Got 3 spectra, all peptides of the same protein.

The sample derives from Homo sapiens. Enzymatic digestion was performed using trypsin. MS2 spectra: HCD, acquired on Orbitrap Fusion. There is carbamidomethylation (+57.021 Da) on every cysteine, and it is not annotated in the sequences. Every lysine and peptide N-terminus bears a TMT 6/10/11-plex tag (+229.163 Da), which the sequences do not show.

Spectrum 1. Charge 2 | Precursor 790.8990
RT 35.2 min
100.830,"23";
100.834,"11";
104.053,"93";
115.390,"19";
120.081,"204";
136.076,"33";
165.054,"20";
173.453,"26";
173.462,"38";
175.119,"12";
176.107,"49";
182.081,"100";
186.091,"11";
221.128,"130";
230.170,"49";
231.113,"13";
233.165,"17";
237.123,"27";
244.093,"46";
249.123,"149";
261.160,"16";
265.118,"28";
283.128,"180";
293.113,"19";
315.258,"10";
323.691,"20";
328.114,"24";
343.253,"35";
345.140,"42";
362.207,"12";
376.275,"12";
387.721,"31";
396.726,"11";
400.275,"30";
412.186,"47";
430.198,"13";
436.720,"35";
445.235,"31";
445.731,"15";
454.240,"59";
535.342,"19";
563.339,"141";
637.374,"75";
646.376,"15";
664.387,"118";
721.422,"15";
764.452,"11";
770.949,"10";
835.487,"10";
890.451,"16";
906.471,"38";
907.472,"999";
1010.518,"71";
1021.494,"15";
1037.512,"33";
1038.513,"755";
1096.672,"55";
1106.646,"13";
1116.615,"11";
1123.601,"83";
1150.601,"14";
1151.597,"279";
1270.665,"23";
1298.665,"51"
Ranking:
#1 LGYTQDMIFTY (prob. 99%)
Labelled peaks:
100.830,"23" none;
100.834,"11" none;
104.053,"93" imm. M;
115.390,"19" none;
120.081,"204" imm. F;
136.076,"33" imm. Y;
165.054,"20" none;
173.453,"26" none;
173.462,"38" none;
175.119,"12" none;
176.107,"49" none;
182.081,"100" y1;
186.091,"11" none;
221.128,"130" internal-FT-CO;
230.170,"49" tag ion;
231.113,"13" internal-FT-H2O;
233.165,"17" internal-IF-CO;
237.123,"27" none;
244.093,"46" internal-QD;
249.123,"149" internal-FT;
261.160,"16" internal-IF;
265.118,"28" y2-H2O;
283.128,"180" y2;
293.113,"19" none;
315.258,"10" a1;
323.691,"20" none;
328.114,"24" none;
343.253,"35" b1;
345.140,"42" internal-TQD;
362.207,"12" internal-IFT;
376.275,"12" none;
387.721,"31" none;
396.726,"11" none;
400.275,"30" b2;
412.186,"47" y3-H2O;
430.198,"13" y3;
436.720,"35" none;
445.235,"31" none;
445.731,"15" none;
454.240,"59" none;
535.342,"19" a3;
563.339,"141" b3;
637.374,"75" none;
646.376,"15" b4-H2O;
664.387,"118" b4;
721.422,"15" none;
764.452,"11" none;
770.949,"10" none;
835.487,"10" none;
890.451,"16" b6-NH3;
906.471,"38" none;
907.472,"999" b6;
1010.518,"71" a7;
1021.494,"15" b7-NH3;
1037.512,"33" none;
1038.513,"755" b7;
1096.672,"55" none;
1106.646,"13" none;
1116.615,"11" none;
1123.601,"83" a8;
1150.601,"14" none;
1151.597,"279" b8;
1270.665,"23" a9;
1298.665,"51" b9

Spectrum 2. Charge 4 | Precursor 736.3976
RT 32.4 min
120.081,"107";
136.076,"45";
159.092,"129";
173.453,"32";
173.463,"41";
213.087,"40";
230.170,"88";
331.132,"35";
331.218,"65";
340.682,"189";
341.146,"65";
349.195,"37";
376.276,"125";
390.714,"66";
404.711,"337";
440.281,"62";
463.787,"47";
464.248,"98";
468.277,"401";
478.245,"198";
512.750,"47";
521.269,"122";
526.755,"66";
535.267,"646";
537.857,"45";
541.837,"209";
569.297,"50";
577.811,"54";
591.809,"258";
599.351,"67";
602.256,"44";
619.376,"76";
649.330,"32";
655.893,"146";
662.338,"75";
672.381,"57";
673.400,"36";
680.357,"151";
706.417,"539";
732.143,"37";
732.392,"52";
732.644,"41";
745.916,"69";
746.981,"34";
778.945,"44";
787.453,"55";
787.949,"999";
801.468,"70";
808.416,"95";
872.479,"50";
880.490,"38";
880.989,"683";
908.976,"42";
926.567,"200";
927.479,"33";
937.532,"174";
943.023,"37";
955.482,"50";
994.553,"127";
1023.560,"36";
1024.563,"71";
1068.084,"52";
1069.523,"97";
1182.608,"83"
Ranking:
#1 THPDQFNLWYTLDRPPIGWK (prob. 99%)
Labelled peaks:
120.081,"107" imm. F;
136.076,"45" imm. Y;
159.092,"129" imm. W;
173.453,"32" none;
173.463,"41" none;
213.087,"40" internal-PD;
230.170,"88" tag ion;
331.132,"35" none;
331.218,"65" b1;
340.682,"189" b4++;
341.146,"65" internal-PDQ;
349.195,"37" none;
376.276,"125" y1;
390.714,"66" none;
404.711,"337" b5++;
440.281,"62" a2;
463.787,"47" y6++;
464.248,"98" none;
468.277,"401" b2;
478.245,"198" b6++;
512.750,"47" none;
521.269,"122" none;
526.755,"66" b7-NH3++;
535.267,"646" b7++;
537.857,"45" none;
541.837,"209" y7++;
569.297,"50" none;
577.811,"54" none;
591.809,"258" b8++;
599.351,"67" y8++;
602.256,"44" internal-PDQFN;
619.376,"76" y3;
649.330,"32" none;
655.893,"146" y9++;
662.338,"75" none;
672.381,"57" none;
673.400,"36" none;
680.357,"151" b4;
706.417,"539" y10++;
732.143,"37" precursor-NH3++++;
732.392,"52" precursor-NH3++++ isotope;
732.644,"41" precursor-NH3++++ 2nd isotope;
745.916,"69" none;
746.981,"34" none;
778.945,"44" y11-H2O++;
787.453,"55" none;
787.949,"999" y11++;
801.468,"70" none;
808.416,"95" b5;
872.479,"50" y12-NH3++;
880.490,"38" none;
880.989,"683" y12++;
908.976,"42" none;
926.567,"200" y6;
927.479,"33" none;
937.532,"174" y13++;
943.023,"37" none;
955.482,"50" b6;
994.553,"127" y14++;
1023.560,"36" none;
1024.563,"71" none;
1068.084,"52" y15++;
1069.523,"97" b7;
1182.608,"83" b8

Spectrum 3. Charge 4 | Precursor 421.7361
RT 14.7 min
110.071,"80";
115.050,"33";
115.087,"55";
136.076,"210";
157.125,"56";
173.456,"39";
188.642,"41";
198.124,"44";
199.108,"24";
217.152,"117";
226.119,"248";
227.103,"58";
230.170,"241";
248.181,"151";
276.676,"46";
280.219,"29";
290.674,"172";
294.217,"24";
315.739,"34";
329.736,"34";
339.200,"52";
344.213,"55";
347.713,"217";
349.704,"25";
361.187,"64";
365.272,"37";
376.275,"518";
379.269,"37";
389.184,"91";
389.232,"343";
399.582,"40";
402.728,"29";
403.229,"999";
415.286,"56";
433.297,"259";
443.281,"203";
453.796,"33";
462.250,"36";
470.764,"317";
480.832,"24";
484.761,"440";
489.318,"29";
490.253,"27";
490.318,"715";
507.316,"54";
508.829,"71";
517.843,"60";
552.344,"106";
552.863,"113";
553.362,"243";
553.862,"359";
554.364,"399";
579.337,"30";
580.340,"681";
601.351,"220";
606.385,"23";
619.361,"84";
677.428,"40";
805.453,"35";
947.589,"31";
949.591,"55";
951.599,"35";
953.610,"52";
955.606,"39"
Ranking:
#1 NVHPQYPEGGK (prob. 99%)
Labelled peaks:
110.071,"80" imm. H;
115.050,"33" internal-GG;
115.087,"55" none;
136.076,"210" imm. Y;
157.125,"56" none;
173.456,"39" none;
188.642,"41" y1++;
198.124,"44" internal-PQ-CO;
199.108,"24" internal-PE-CO;
217.152,"117" y2++;
226.119,"248" internal-PQ;
227.103,"58" internal-PE;
230.170,"241" tag ion;
248.181,"151" none;
276.676,"46" none;
280.219,"29" none;
290.674,"172" b3++;
294.217,"24" none;
315.739,"34" none;
329.736,"34" none;
339.200,"52" b4++;
344.213,"55" b1;
347.713,"217" none;
349.704,"25" y5-H2O++;
361.187,"64" none;
365.272,"37" none;
376.275,"518" y1;
379.269,"37" none;
389.184,"91" internal-PQY;
389.232,"343" none;
399.582,"40" none;
402.728,"29" none;
403.229,"999" b5++;
415.286,"56" a2;
433.297,"259" y2;
443.281,"203" b2;
453.796,"33" none;
462.250,"36" none;
470.764,"317" none;
480.832,"24" none;
484.761,"440" b6++;
489.318,"29" none;
490.253,"27" none;
490.318,"715" y3;
507.316,"54" none;
508.829,"71" none;
517.843,"60" none;
552.344,"106" a3;
552.863,"113" none;
553.362,"243" none;
553.862,"359" none;
554.364,"399" none;
579.337,"30" none;
580.340,"681" b3;
601.351,"220" y4-H2O;
606.385,"23" none;
619.361,"84" y4;
677.428,"40" none;
805.453,"35" b5;
947.589,"31" none;
949.591,"55" none;
951.599,"35" none;
953.610,"52" none;
955.606,"39" none

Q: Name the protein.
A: NADH-cytochrome b5 reductase 2 (CYB5R2, Q6BCY4).

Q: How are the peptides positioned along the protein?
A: NVHPQYPEGGK (91-101), THPDQFNLWYTLDRPPIGWK (203-222), LGYTQDMIFTY (266-276).

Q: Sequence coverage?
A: They account for 42 of the protein's 276 residues (15%).